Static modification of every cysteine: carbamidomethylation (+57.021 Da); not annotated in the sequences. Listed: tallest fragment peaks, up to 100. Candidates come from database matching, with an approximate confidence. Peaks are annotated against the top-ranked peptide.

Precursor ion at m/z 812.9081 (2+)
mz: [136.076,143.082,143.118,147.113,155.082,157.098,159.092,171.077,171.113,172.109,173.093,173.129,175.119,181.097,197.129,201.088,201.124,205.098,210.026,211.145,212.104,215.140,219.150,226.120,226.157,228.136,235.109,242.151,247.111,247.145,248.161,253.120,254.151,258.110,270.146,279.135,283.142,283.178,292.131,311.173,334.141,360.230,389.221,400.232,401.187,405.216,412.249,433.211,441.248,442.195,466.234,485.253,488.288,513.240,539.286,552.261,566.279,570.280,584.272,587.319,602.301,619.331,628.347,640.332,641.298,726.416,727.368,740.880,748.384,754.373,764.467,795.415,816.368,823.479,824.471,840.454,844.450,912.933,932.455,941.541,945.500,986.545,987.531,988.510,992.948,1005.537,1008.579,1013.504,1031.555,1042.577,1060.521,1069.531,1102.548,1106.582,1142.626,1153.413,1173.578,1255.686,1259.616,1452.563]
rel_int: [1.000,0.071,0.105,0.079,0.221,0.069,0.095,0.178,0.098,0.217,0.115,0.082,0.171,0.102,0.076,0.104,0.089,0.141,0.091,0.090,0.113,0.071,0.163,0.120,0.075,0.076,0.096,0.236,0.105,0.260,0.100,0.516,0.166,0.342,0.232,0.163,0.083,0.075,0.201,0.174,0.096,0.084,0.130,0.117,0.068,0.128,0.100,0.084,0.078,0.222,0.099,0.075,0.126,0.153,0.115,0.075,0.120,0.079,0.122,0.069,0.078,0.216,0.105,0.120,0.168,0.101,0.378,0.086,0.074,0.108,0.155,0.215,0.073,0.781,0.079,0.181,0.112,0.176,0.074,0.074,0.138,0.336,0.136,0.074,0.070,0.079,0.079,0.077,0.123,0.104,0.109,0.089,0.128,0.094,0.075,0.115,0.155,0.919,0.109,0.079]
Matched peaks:
- Y immonium, 136.076
- a2, 219.150
- y2-H2O, 235.109
- b2, 247.145
- y2, 253.120
- b3, 360.230
- y4-H2O, 405.216
- b4, 488.288
- b5-NH3, 602.301
- b5, 619.331
- b8, 932.455
- b9, 1060.521
- b12, 1259.616
Peptide call: VFLQMPSEQAAGLYA [95%]
Modifications: none | Formula: C74H113N17O22S | Calculated mass: 1623.7967 Da | Matched intensity: 20% | Bonds covered: 8 of 14 | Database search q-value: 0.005 | Taxon: Homo sapiens | Specificity: one end was not made by the enzyme

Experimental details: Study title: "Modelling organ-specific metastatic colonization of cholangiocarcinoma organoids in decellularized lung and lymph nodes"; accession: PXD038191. Derived from Homo sapiens. Experimental condition: material: decellularized lung tissue. Proteolytic enzyme: trypsin. MS/MS on Orbitrap Fusion Lumos, fragmentation by HCD.